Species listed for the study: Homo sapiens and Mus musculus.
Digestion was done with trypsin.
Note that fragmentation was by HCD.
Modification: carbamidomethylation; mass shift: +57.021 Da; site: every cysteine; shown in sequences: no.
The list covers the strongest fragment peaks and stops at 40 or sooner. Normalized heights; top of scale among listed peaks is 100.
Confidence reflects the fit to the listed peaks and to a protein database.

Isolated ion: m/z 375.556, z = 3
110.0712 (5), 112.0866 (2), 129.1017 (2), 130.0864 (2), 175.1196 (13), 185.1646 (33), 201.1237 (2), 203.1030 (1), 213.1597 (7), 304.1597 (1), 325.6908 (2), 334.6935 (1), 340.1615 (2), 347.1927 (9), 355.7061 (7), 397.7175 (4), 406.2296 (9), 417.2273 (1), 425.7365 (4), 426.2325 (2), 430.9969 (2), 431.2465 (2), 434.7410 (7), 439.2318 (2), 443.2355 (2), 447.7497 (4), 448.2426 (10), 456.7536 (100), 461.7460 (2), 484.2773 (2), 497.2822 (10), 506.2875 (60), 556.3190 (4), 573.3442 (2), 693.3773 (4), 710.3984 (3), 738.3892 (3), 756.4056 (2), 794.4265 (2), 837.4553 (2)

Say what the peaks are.
mz,ion
175.1196,y1 +R
304.1597,y2 +E
573.3442,y4 +IR
710.3984,y5 +H
355.7061,y5^2
406.2296,y6^2 +T
456.7536,y7^2 +T
506.2875,y8^2 +V
213.1597,b2 +IV
443.2355,y3-17
556.3190,y4-17
693.3773,y5-17
347.1927,y5-17^2
794.4265,y6-17
397.7175,y6-17^2
447.7497,y7-18^2
448.2426,y7-17^2
497.2822,y8-18^2
185.1646,a2
201.1237,int(VT)
203.1030,int(TT)
340.1615,int(TTH)
439.2318,int(VTTH)
110.0712,Imm-H
112.0866,Imm-R-17

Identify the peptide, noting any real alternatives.
IVTTHIRER
Estimated probability: 0.99

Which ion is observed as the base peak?
m/z: 456.7536 | Ion: y7^2 | Description: the last 7 residues (TTHIRER), charge 2+

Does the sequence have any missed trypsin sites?
The sequence shows 1: after R7.